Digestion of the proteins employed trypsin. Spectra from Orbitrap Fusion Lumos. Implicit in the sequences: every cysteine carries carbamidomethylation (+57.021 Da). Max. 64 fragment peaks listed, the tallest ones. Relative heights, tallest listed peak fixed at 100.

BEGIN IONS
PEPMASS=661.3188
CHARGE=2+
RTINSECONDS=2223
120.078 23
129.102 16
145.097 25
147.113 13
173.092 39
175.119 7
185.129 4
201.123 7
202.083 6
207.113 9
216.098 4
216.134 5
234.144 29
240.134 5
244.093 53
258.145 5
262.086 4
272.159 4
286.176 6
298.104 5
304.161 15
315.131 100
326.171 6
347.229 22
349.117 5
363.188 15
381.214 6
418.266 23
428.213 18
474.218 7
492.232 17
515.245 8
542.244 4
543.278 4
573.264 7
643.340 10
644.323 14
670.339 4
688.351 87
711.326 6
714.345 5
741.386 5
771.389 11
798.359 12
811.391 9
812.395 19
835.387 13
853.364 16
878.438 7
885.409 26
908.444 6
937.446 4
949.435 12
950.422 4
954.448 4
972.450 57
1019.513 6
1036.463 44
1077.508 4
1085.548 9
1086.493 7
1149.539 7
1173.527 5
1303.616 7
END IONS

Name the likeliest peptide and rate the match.
TALSNM(ox)PVESEK
Match confidence: 0.99

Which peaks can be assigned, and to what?
147.11 -> y1 | 363.19 -> y3 | 492.23 -> y4 | 688.35 -> y6 | 835.39 -> y7 | 949.44 -> y8 | 1036.46 -> y9 | 1149.54 -> y10 | 173.09 -> b2 | 286.18 -> b3 | 129.10 -> y1-H2O | 258.15 -> y2-H2O | 474.22 -> y4-H2O | 670.34 -> y6-H2O | 771.39 -> y7-CH4SO | 1085.55 -> y10-CH4SO | 812.40 -> b8-H2O | 145.10 -> a2 | 272.16 -> ALS internal | 326.17 -> PVE internal | 349.12 -> SNM(ox) internal | 542.24 -> PVESE internal